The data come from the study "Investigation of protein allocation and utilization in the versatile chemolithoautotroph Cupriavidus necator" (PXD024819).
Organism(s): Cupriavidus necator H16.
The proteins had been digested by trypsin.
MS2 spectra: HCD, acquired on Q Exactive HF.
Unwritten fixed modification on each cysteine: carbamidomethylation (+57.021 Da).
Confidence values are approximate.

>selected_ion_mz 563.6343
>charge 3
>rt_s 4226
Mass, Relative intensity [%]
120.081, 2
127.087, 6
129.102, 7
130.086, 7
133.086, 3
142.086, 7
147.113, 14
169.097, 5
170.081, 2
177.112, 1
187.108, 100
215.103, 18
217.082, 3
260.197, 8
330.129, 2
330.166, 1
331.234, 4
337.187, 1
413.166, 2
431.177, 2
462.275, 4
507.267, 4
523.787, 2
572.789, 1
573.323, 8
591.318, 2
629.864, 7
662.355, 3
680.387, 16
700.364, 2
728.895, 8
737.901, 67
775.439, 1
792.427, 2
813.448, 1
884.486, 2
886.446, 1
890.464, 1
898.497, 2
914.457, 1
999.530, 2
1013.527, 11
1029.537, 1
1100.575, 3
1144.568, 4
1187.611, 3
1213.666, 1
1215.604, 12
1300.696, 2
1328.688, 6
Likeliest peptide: DVDTIVRDLAEMAIK
Match confidence: 99%
Mods: none | Molecular formula: C72H125N19O25S | Monoisotopic mass: 1687.8815 Da | Share of listed intensity explained: 77% | Bonds covered: 13 of 14 | Source protein: ATP-dependent protease ATPase subunit HslU (hslU, Q0KF69) | Species: Cupriavidus necator | Precursor neutral mass: 1687.881 Da | Order not fixed by the main ion series: D1-V2
Annotation:
  147.113 y1+
  260.197 y2+
  331.234 y3+
  462.275 y4+
  591.318 y5+
  662.355 y6+
  775.439 y7+
  890.464 y8+
  523.787 y9++
  573.323 y10++
  629.864 y11++
  680.387 y12++
  737.901 y13++
  215.103 b2+
  330.129 b3+
  431.177 b4+
  914.457 b8+
  129.102 y1-H2O+
  130.086 y1-NH3+
  1029.537 y9-NH3+
  728.895 y13-H2O++
  413.166 b4-H2O+
  187.108 a2+
  217.082 internal-DT
  330.166 internal-DTI